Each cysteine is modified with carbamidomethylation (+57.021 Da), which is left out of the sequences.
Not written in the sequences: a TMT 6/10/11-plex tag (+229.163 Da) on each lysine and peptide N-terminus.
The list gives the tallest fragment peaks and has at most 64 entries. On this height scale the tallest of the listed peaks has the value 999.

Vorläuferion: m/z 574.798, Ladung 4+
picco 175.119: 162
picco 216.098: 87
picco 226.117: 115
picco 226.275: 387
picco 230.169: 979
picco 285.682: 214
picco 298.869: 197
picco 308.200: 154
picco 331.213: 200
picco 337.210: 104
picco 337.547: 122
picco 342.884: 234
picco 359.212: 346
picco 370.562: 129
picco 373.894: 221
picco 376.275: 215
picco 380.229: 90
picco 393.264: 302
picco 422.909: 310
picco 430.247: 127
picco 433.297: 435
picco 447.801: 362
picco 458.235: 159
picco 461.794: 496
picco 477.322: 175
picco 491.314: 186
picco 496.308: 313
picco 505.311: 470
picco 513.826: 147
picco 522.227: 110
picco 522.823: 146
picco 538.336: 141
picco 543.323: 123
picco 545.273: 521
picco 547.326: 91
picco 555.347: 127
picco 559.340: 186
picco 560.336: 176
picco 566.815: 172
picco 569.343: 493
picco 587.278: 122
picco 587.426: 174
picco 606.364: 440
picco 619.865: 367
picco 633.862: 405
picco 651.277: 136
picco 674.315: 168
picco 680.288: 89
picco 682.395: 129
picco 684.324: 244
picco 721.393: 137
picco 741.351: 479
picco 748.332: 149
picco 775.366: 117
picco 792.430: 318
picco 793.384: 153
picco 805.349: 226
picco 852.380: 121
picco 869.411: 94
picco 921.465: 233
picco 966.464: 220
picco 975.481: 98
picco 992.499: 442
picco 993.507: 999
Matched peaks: 230.169 tag ion | 461.794 b4++ | 569.343 b6++ | 741.351 y7-CH4SO+ | 505.311 b5++ | 633.862 b7++ | 496.308 b5-H2O++ | 422.909 b7+++ | 393.264 b3++ | 805.349 y7+ | 966.464 y9-CH4SO+ | 560.336 b6-H2O++ | 587.426 b1+ | 175.119 y1+ | 458.235 y4-CH4SO+ | 308.200 b4+++ | 748.332 y6+ | 651.277 y5+ | 682.395 b8++ | 337.547 b5+++ 13C | 587.278 y5-CH4SO+ | 522.227 y4+ | 337.210 b5+++ | 869.411 y8-CH4SO+
Top candidate: KPTHSQEPQGPEAM(ox)ER
Est. probability: 0.99
PTMs: oxidation on M14
Formula: C91[13C]8H160N26[15N]2O32S
Calculated mass: 2295.1683 Da
Share of listed intensity explained: 41%
Backbone bonds with an ion: 12 of 15
Organism: Homo sapiens
Precursor neutral mass: 2295.163 Da
Residues the ladder does not order: P2-T3, A13-E15

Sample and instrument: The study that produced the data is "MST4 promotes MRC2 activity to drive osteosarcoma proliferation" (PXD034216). Sample organism: Homo sapiens. Conditions of this sample: strain: SaOS-2; material: osteosarcoma cells; tmt mix: MST4 overexpression and empty vector control, three replicates each. Proteolysis was carried out with trypsin. Note that the data were acquired on Orbitrap Fusion with HCD fragmentation.